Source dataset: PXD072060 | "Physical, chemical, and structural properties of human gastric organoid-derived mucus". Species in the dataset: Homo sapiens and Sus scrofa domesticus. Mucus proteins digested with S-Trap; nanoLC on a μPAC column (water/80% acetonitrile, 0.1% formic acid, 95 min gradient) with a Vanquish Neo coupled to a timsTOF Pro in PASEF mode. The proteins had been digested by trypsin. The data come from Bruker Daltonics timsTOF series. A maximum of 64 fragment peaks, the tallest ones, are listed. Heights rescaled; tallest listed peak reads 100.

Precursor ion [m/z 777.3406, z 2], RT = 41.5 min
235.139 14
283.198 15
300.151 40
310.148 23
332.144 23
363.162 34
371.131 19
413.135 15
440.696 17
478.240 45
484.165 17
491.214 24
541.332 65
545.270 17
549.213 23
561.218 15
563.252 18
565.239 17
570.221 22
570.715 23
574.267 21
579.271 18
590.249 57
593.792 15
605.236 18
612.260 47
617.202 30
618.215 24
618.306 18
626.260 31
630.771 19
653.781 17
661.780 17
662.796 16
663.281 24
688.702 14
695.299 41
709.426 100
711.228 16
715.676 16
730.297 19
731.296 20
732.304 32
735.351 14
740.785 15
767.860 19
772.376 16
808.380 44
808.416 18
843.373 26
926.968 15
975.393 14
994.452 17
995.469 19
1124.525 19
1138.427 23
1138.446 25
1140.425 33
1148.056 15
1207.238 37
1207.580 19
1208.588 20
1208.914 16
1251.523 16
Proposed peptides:
* VC(cam)GLC(cam)GNFDDIAVN [tentative]
Ion assignments: 590.25 = b5 | 1138.43 = b10 | 1251.52 = b11